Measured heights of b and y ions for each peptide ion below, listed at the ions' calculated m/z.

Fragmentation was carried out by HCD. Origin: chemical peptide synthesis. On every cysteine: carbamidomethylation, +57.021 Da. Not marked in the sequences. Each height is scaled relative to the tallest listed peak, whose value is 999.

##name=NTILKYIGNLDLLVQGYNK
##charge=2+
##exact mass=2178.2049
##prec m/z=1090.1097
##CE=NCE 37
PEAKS
[147.113,100] <y1>
[216.098,999] <b2>
[261.156,420] <y2>
[329.182,819] <b3>
[424.219,130] <y3>
[442.266,190] <b4>
[481.241,380] <y4>
[570.361,30] <b5>
[609.299,370] <y5>
[708.367,380] <y6>
[733.424,320] <b6>
[821.452,180] <y7>
[846.508,100] <b7>
[903.530,30] <b8>
[934.536,130] <y8>
[1049.563,80] <y9>
[1162.647,60] <y10>
[1245.684,100] <b11>
[1333.711,120] <y12>
[1446.795,80] <y13>
END

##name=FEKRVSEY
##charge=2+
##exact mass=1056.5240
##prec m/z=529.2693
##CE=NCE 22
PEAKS
[182.081,240] <y1>
[277.118,380] <b2>
[311.124,60] <y2>
[391.214,739] <y6(2+)>
[398.156,60] <y3>
[438.732,999] <b7(2+)>
[455.735,230] <y7(2+)>
[561.314,70] <b4>
[653.325,200] <y5>
[660.383,120] <b5>
[747.415,130] <b6>
[781.420,759] <y6>
[876.457,250] <b7>
[910.463,140] <y7>
END

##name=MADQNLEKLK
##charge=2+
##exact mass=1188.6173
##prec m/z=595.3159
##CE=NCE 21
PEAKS
[147.113,410] <y1>
[203.085,340] <b2>
[260.197,290] <y2>
[318.112,300] <b3>
[388.292,370] <y3>
[436.764,350] <y7(2+)>
[446.170,150] <b4>
[494.277,999] <y8(2+)>
[517.334,230] <y4>
[529.796,619] <y9(2+)>
[630.419,140] <y5>
[673.297,150] <b6>
[744.461,360] <y6>
[802.340,300] <b7>
[872.520,300] <y7>
[930.435,170] <b8>
[987.547,549] <y8>
[1043.519,529] <b9>
[1058.584,210] <y9>
END

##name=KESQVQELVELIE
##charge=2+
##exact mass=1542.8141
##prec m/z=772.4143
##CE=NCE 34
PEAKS
[148.060,350] <y1>
[258.145,60] <b2>
[261.145,999] <y2>
[345.177,20] <b3>
[350.685,40] <b6(2+)>
[374.229,70] <y3>
[415.206,340] <b7(2+)>
[471.748,529] <b8(2+)>
[473.235,80] <b4>
[503.271,60] <y4>
[521.282,380] <b9(2+)>
[572.304,270] <b5>
[585.804,350] <b10(2+)>
[642.346,50] <b11(2+)>
[700.362,150] <b6>
[829.405,390] <b7>
[942.489,599] <b8>
[1041.557,380] <b9>
[1170.600,889] <b10>
[1283.684,320] <b11>
END

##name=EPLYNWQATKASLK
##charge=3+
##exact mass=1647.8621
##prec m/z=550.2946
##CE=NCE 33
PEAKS
[147.113,250] <y1>
[227.103,30] <b2>
[260.197,70] <y2>
[273.684,20] <y5(2+)>
[324.208,40] <y6(2+)>
[347.229,120] <y3>
[359.727,100] <y7(2+)>
[418.266,170] <y4>
[423.756,80] <y8(2+)>
[516.795,609] <y9(2+)>
[546.361,110] <y5>
[573.817,999] <y10(2+)>
[617.293,20] <b5>
[647.409,180] <y6>
[651.828,30] <b11(2+)>
[655.349,929] <y11(2+)>
[711.891,420] <y12(2+)>
[718.446,679] <y7>
[760.417,30] <y13(2+)>
[846.504,440] <y8>
[1032.584,170] <y9>
[1146.627,90] <y10>
END

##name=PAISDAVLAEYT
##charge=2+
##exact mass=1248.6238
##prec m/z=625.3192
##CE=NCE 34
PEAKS
[120.066,360] <y1>
[169.097,539] <b2>
[282.181,280] <b3>
[283.129,709] <y2>
[369.213,130] <b4>
[412.171,20] <y3>
[484.240,270] <b5>
[555.277,539] <b6>
[654.346,999] <b7>
[767.430,370] <b8>
[838.467,170] <b9>
[967.509,100] <b10>
END

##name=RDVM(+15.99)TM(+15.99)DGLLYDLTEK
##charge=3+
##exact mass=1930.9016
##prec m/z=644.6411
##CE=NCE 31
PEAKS
[147.113,220] <y1>
[259.623,70] <b4(2+)>
[272.135,50] <b2>
[276.155,130] <y2>
[310.147,50] <b5(2+)>
[371.204,110] <b3>
[377.203,250] <y3>
[383.665,40] <b6(2+)>
[384.692,30] <y6(2+)>
[441.178,90] <b7(2+)>
[441.234,20] <y7(2+)>
[469.689,160] <b8(2+)>
[490.287,270] <y4>
[518.239,250] <b4>
[526.231,20] <b9(2+)>
[605.314,400] <y5>
[619.287,240] <b5>
[766.322,60] <b6>
[768.377,999] <y6>
[881.461,669] <y7>
[938.371,519] <b8>
[994.546,90] <y8>
[1051.455,320] <b9>
[1164.539,30] <b10>
[1166.594,120] <y10>
END

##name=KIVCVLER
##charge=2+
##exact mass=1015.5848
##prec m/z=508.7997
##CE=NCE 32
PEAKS
[175.119,110] <y1>
[242.186,70] <b2>
[304.162,30] <y2>
[341.255,40] <b3>
[417.246,60] <y3>
[516.314,90] <y4>
[676.345,370] <y5>
[775.413,999] <y6>
[888.497,410] <y7>
END

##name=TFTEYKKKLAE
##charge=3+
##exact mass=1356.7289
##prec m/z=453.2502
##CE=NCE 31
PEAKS
[148.060,210] <y1>
[219.098,80] <y2>
[249.123,100] <b2>
[440.269,210] <y7(2+)>
[460.277,50] <y4>
[504.790,70] <y8(2+)>
[555.314,999] <y9(2+)>
[588.372,90] <y5>
[605.845,20] <b10(2+)>
[628.848,410] <y10(2+)>
[716.466,50] <y6>
[879.530,100] <y7>
[1008.572,20] <y8>
END

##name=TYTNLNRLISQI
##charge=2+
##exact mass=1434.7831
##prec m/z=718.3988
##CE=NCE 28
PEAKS
[132.102,30] <y1>
[260.160,170] <y2>
[265.118,400] <b2>
[347.193,410] <y3>
[366.166,100] <b3>
[432.222,70] <b7(2+)>
[460.277,40] <y4>
[488.764,110] <b8(2+)>
[545.306,70] <b9(2+)>
[573.361,10] <y5>
[586.343,20] <y10(2+)>
[588.822,50] <b10(2+)>
[593.293,80] <b5>
[652.852,20] <b11(2+)>
[729.462,80] <y6>
[843.505,330] <y7>
[863.437,150] <b7>
[956.589,150] <y8>
[976.521,330] <b8>
[1070.632,270] <y9>
[1089.605,999] <b9>
[1171.679,589] <y10>
[1176.637,300] <b10>
[1304.696,60] <b11>
END

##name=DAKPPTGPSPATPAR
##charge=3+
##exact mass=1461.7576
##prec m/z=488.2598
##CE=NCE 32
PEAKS
[172.108,20] <y3(2+)>
[175.119,60] <y1>
[187.071,80] <b2>
[306.677,430] <y6(2+)>
[315.166,30] <b3>
[334.174,10] <b7(2+)>
[343.209,190] <y3>
[350.193,20] <y7(2+)>
[382.701,20] <b8(2+)>
[398.719,40] <y8(2+)>
[412.219,40] <b4>
[427.230,20] <y9(2+)>
[444.257,250] <y4>
[509.272,50] <b5>
[515.294,270] <y5>
[526.280,40] <y11(2+)>
[574.807,250] <y12(2+)>
[610.320,70] <b6>
[612.346,999] <y6>
[638.854,80] <y13(2+)>
[667.341,420] <b7>
[699.378,230] <y7>
[764.394,10] <b8>
[796.431,30] <y8>
[851.426,120] <b9>
[853.453,40] <y9>
[954.500,10] <y10>
[1051.553,20] <y11>
END

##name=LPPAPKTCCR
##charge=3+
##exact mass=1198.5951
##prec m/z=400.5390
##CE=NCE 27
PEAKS
[175.119,20] <y1>
[211.144,110] <b2>
[298.618,10] <y4(2+)>
[362.665,50] <y5(2+)>
[411.191,969] <y6(2+)>
[446.710,180] <y7(2+)>
[495.236,999] <y8(2+)>
[513.249,20] <b9(2+)>
[543.763,260] <y9(2+)>
[596.228,160] <y4>
[724.323,60] <y5>
[821.376,320] <y6>
[892.413,30] <y7>
[989.466,10] <y8>
END

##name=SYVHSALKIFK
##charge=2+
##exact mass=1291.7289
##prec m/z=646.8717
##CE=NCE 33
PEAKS
[147.113,635] <y1>
[251.103,917] <b2>
[294.181,893] <y2>
[350.171,106] <b3>
[407.265,282] <y3>
[443.743,24] <b8(2+)>
[472.290,999] <y8(2+)>
[487.230,317] <b4>
[500.285,35] <b9(2+)>
[521.824,364] <y9(2+)>
[535.360,153] <y4>
[573.819,35] <b10(2+)>
[574.262,165] <b5>
[645.299,247] <b6>
[648.444,94] <y5>
[719.481,259] <y6>
[758.383,447] <b7>
[806.513,893] <y7>
[886.478,212] <b8>
[943.572,764] <y8>
[999.562,200] <b9>
[1042.641,165] <y9>
[1146.631,94] <b10>
END